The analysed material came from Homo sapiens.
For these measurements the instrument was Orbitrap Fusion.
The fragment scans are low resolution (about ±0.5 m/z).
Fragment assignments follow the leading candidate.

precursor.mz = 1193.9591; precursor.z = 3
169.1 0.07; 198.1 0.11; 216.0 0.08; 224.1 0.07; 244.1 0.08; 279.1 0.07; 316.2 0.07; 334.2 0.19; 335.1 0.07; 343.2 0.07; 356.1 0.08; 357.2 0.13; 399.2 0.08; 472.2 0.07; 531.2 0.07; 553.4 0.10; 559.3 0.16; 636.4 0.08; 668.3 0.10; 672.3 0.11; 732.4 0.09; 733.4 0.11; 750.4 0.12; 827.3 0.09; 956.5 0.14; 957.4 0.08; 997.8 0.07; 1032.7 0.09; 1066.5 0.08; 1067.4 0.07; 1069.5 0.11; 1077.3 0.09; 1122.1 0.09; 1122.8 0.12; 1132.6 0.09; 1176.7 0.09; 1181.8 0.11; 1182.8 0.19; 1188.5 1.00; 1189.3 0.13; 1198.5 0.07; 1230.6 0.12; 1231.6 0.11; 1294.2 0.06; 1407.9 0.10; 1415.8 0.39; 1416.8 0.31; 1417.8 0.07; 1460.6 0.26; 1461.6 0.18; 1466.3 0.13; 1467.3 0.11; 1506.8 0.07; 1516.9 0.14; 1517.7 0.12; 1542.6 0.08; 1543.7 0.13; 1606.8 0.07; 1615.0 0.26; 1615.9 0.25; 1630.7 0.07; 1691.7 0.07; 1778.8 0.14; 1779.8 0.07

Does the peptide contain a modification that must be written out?
Yes. On the peptide: a heavy SILAC label on K3, a heavy SILAC label on K23 and a heavy SILAC label on K34.

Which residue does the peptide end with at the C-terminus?
Lysine (K).

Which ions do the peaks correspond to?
{"357.2": "y3 +AMK[Label:13C(6)15N(2)]", "472.2": "y4 +D", "559.3": "y5 +S", "672.3": "y6 +I", "956.5": "y9 +GNI", "1069.5": "y10 +I", "1198.5": "y11 +E", "1506.8": "y14 +GDK[Label:13C(6)15N(2)]", "1691.7": "y16 +AN", "1778.8": "y17 +S", "1032.7": "y20(2+) +ATI", "1181.8": "y23(2+) +AQV", "1415.8": "y27(2+)", "1466.3": "y28(2+) +T", "1615.0": "y31(2+) +PVT", "216.0": "b2 +QS", "750.4": "b7", "553.4": "b10(2+) +PEE", "1066.5": "b21(2+)", "198.1": "b2-18", "334.2": "b3-18", "531.2": "b5-17", "732.4": "b7-18", "733.4": "b7-17", "1182.8": "b23-18(2+)", "1516.9": "y29(2+) or b14", "957.4": "y9 iso1", "1779.8": "y17 iso1"}

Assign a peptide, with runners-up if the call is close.
QSK[Label:13C(6)15N(2)]PVTTPEEIAQVATISANGDK[Label:13C(6)15N(2)]EIGNIISDAMK[Label:13C(6)15N(2)]
P(correct): 99%

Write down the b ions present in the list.
b2, b7, b10 and b21.

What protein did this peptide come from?
60 kDa heat shock protein, mitochondrial (HSPD1, P10809), residues 158 to 191.

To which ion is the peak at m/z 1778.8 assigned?
m/z 1778.8: y17, the last 17 residues (SANGDKEIGNIISDAMK), charge 1+.